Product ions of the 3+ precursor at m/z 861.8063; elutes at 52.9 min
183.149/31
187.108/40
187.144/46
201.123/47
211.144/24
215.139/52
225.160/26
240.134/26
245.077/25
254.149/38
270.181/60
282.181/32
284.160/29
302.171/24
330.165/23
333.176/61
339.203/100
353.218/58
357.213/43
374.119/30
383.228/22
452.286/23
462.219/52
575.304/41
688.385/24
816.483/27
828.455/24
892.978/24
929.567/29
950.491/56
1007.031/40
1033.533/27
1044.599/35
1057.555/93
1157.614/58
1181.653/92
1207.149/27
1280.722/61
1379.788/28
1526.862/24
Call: AVVSITIDEEFVVHDIKIIEGEK
Certainty: very strong, 99%
Elemental formula: C117H191N27O38; Calculated monoisotopic mass: 2582.3843 Da; Error: +4.9 ppm; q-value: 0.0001; Protein: Putative septation protein SpoVG (spoVG_5, C7G8C5); Residues: 19-41; Taxon: Roseburia intestinalis; Observed mass: 2582.397 Da; Order not shown by the fragments: A1-V2, I5-T6, G21-K23
Peak labels:
| m/z | ion |
|---|---|
| 339.203 | b4-H2O |
| 1181.653 | y10 |
| 333.176 | y3 |
| 1280.722 | y11 |
| 270.181 | b3 |
| 1157.614 | y20^2 |
| 950.491 | y16^2 |
| 215.139 | int. IT |
| 462.219 | y4 |
| 201.123 | int. SI |
| 187.144 | int. IT-CO |
| 357.213 | b4 |
| 575.304 | y5 |
| 1007.031 | y17^2 |
| 187.108 | int. VS |
| 1044.599 | y9 |
| 374.119 | int. DEE |
| 284.160 | int. SIT-H2O |
| 929.567 | y8 |
| 1379.788 | y12 |
| 816.483 | y7 |
| 1207.149 | y21^2 |
| 245.077 | int. DE |
| 688.385 | y6 |
| 892.978 | y15^2 |
| 828.455 | y14^2 |
| 1526.862 | y13 |
| 302.171 | int. SIT |
| 330.165 | int. TID |
| 452.286 | b5-H2O |

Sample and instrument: This sample is of Roseburia intestinalis L1-82 origin. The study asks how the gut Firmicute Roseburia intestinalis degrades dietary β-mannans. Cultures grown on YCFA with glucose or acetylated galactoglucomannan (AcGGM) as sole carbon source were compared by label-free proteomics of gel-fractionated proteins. Recorded for this sample: strain: L1-82; genome: PRJNA30005; medium: YCFA with 0.5% glucose; time: mid-exponential phase. Proteins were proteolysed with trypsin. Measured on Q Exactive (HCD).